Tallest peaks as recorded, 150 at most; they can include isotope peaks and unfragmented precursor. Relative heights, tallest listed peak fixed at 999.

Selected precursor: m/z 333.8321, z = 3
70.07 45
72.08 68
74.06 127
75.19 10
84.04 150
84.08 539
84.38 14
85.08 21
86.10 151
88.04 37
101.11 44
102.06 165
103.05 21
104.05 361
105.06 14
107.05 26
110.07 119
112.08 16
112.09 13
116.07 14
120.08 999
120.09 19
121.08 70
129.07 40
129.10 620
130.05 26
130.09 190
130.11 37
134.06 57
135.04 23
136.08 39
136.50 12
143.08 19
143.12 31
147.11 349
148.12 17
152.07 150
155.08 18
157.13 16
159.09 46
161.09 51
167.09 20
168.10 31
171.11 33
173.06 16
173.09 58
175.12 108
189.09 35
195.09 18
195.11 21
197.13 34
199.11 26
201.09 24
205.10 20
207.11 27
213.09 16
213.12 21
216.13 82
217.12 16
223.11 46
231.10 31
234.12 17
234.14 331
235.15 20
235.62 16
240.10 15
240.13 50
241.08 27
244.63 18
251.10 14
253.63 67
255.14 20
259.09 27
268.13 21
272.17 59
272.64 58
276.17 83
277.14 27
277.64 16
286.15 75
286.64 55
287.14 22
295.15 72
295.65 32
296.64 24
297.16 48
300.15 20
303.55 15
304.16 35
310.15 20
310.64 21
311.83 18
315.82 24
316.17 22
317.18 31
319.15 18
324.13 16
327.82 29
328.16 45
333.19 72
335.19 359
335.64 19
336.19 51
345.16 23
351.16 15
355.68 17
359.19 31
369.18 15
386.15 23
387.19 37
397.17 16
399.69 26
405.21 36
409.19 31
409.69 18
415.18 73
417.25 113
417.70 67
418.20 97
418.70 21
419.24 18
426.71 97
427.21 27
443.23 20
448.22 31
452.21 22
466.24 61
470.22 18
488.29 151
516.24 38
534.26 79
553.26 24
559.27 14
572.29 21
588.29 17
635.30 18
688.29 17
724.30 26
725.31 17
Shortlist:
1. FKEEMTSK - high
Modified residues: none
Elemental formula: C43H70N10O15S
Calculated monoisotopic mass: 998.4743 Da
Matched intensity: 56%
Bonds covered: 7 of 7
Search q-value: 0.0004
Protein match: Succinyl-CoA:glutarate CoA-transferase (SUGCT, A0AAF6DME1)
Location: 330-337
Neutral mass: 998.474 Da
Stretches of unproven order: none
Peaks accounted for: 74.06 -> y1(2+); 84.04 -> Imm-E-H2O; 84.08 -> Imm-K-NH3; 85.08 -> Imm-K-NH3 isotope; 101.11 -> Imm-K; 102.06 -> Imm-E; 104.05 -> Imm-M; 105.06 -> Imm-M isotope; 120.08 -> Imm-F; 121.08 -> Imm-F isotope; 129.10 -> y1-H2O; 130.09 -> y1-NH3; 130.11 -> y1-H2O isotope; 147.11 -> y1; 148.12 -> y1 isotope; 159.09 -> y3-H2O(2+); 161.09 -> int. TS-CO; 168.10 -> y3(2+); 189.09 -> int. TS; 216.13 -> y2-H2O; 217.12 -> y2-NH3; 231.10 -> int. EE-CO; 234.14 -> y2; 235.15 -> y2 isotope; 241.08 -> int. EE-H2O; 259.09 -> int. EE; 276.17 -> b2; 317.18 -> y3-H2O; 405.21 -> b3; 417.70 -> y7-H2O(2+); 418.20 -> y7-NH3(2+); 418.70 -> y7-NH3(2+) isotope; 426.71 -> y7(2+); 427.21 -> y7(2+) isotope; 448.22 -> y4-H2O; 516.24 -> b4-H2O; 534.26 -> b4

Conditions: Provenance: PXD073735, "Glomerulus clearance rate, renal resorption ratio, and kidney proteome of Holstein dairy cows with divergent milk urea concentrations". The material is from Bos taurus. Recorded for this sample: strain: German Holstein; material: kidney cortex and medulla; medium: total mixed ration, 15% crude protein. Digestion of the proteins employed trypsin. Spectra were acquired on Q Exactive HF.